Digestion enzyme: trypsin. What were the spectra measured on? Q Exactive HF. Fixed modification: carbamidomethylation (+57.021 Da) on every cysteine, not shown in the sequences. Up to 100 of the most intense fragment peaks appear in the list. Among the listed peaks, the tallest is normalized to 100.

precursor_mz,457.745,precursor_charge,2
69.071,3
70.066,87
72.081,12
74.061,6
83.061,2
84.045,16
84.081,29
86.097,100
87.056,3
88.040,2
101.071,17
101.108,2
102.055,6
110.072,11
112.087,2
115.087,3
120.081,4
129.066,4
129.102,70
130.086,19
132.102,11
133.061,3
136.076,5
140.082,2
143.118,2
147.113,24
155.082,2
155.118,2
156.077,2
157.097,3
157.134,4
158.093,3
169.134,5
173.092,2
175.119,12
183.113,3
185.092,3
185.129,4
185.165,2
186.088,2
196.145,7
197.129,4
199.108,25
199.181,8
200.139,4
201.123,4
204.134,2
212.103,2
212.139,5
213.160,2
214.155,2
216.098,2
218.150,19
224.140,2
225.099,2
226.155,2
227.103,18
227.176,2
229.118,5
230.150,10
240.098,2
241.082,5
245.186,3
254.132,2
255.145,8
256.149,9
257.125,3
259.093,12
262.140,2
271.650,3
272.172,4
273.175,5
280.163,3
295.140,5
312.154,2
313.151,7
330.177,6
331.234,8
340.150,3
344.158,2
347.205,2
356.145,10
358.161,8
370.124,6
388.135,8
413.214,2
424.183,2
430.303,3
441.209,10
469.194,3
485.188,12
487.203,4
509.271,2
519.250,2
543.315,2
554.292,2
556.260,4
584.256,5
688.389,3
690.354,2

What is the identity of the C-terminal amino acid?
Lysine, written K.

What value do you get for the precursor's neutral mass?
Evaluating 2 × (m/z − 1.00728) gives 913.475 Da.

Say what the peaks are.
  70.066 imm P
  72.081 imm V
  84.045 imm E-H2O
  84.081 imm K-NH3
  86.097 imm L/I
  101.108 imm K
  102.055 imm E
  129.102 y1-H2O+
  130.086 y1-NH3+
  147.113 y1+
  157.134 int(IA-CO)
  185.129 int(IA)
  185.165 int(VI-CO)
  199.108 a2+
  200.139 y2-H2O+
  201.123 y2-NH3+
  213.160 int(VI)
  218.150 y2+
  227.103 b2+
  229.118 int(EV)
  241.082 int(EE-H2O)
  259.093 int(EE)
  331.234 y3+
  340.150 int(EEV-H2O)
  356.145 b3+
  358.161 int(EEV)
  370.124 int(EEE-H2O)
  388.135 int(EEE)
  430.303 y4+
  485.188 b4+
  487.203 int(EEEV)
  556.260 a5+
  584.256 b5+
  688.389 y6+

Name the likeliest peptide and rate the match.
* PEEEVIAK 98%